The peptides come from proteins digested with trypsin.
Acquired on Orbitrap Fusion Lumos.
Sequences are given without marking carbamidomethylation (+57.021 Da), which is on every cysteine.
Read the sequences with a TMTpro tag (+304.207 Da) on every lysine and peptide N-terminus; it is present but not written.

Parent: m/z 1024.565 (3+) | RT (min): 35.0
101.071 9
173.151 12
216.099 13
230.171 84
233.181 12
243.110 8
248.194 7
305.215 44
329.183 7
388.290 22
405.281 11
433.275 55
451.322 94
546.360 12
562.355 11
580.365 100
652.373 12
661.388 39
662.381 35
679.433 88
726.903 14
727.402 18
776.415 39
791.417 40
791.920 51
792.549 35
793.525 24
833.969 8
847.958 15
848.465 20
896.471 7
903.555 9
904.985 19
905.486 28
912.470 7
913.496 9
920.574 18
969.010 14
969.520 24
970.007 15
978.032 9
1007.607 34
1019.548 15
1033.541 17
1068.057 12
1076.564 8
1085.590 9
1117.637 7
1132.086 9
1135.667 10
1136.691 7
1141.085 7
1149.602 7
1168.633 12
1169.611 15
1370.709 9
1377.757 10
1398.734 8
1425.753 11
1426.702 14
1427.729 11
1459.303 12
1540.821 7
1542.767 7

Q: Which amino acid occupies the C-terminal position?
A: Lysine, written K.

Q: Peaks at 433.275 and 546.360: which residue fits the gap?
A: The match is leucine or isoleucine (L/I): gap 113.085, residue mass 113.084.

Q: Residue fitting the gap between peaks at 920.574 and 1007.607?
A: The residue mass of serine (S) is 87.032, which matches the gap of 87.033.

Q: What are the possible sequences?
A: QLDDKDEEINQQSQLVEK, secure, 99%

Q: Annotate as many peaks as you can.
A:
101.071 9 imm(Q)
173.151 12 n/a
216.099 13 int(QS)
230.171 84 n/a
233.181 12 n/a
243.110 8 int(NQ)
248.194 7 n/a
305.215 44 tag ion
329.183 7 int(SQL)
388.290 22 n/a
405.281 11 a1
433.275 55 b1
451.322 94 y1
546.360 12 b2
562.355 11 y2-H2O
580.365 100 y2
652.373 12 n/a
661.388 39 b3
662.381 35 b6^2+
679.433 88 y3
726.903 14 b7^2+
727.402 18 b7^2+ isotope
776.415 39 b4
791.417 40 b8^2+
791.920 51 b8^2+ isotope
792.549 35 n/a
793.525 24 n/a
833.969 8 n/a
847.958 15 b9^2+
848.465 20 b9^2+ isotope
896.471 7 b10-NH3^2+
903.555 9 y5-NH3
904.985 19 b10^2+
905.486 28 b10^2+ isotope
912.470 7 n/a
913.496 9 n/a
920.574 18 y5
969.010 14 b11^2+
969.520 24 b11^2+ isotope
970.007 15 n/a
978.032 9 n/a
1007.607 34 y6
1019.548 15 n/a
1033.541 17 n/a
1068.057 12 b13-NH3^2+
1076.564 8 b13^2+
1085.590 9 n/a
1117.637 7 n/a
1132.086 9 b14-NH3^2+
1135.667 10 y7
1136.691 7 n/a
1141.085 7 n/a
1149.602 7 n/a
1168.633 12 n/a
1169.611 15 n/a
1370.709 9 n/a
1377.757 10 y9
1398.734 8 n/a
1425.753 11 n/a
1426.702 14 n/a
1427.729 11 n/a
1459.303 12 n/a
1540.821 7 n/a
1542.767 7 n/a

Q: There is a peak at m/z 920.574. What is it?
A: The peak at m/z 920.574 is the ion y5, which here means the last 5 residues (QLVEK), charge 1+.

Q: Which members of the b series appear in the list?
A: b1, b2, b3, b4, b6, b7, b8, b9, b10, b11 and b13.

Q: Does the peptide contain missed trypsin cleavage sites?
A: 1, C-terminal to K5.

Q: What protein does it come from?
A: Kinesin-1 heavy chain (Kif5b, Q61768), residues 431 to 448.